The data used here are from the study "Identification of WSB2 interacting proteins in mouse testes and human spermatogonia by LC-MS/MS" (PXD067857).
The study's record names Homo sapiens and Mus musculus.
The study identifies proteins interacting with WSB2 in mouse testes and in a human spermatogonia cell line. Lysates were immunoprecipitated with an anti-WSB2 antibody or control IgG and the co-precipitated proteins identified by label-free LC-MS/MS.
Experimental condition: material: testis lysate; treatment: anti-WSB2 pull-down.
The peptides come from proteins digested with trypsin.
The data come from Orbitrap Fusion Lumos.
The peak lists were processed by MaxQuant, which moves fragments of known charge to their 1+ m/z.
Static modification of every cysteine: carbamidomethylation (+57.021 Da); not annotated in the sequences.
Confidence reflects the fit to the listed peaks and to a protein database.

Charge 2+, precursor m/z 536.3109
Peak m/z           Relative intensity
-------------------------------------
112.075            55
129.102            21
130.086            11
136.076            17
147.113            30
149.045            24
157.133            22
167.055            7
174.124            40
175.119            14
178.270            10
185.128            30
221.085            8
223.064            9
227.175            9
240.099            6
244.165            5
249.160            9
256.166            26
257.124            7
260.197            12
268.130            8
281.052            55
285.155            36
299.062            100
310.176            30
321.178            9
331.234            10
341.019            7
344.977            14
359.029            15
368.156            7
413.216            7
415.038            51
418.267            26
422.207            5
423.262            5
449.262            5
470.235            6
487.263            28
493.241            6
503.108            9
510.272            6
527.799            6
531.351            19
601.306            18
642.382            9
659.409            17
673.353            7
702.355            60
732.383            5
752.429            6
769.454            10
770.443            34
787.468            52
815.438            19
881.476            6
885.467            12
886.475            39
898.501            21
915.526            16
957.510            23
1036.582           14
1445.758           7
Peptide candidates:
#1 K[+27.9949]QQQLSALK, highly likely
Modified residues: formylation on K1
Formula: C46H82N14O15
Calculated monoisotopic mass: 1070.6084 Da
Share of listed intensity explained: 29%
Precursor neutral mass: 1070.607 Da
Peak identities: 147.113 = y1, 260.197 = y2, 331.234 = y3, 418.267 = y4, 531.351 = y5, 659.409 = y6, 787.468 = y7, 915.526 = y8, 285.155 = b2, 413.216 = b3, 130.086 = y1-NH3, 642.382 = y6-NH3, 769.454 = y7-H2O, 770.443 = y7-NH3, 898.501 = y8-NH3, 449.262 = y8-H2O 2+, 268.130 = b2-NH3, 129.102 = a1, 527.799 = p-NH3 2+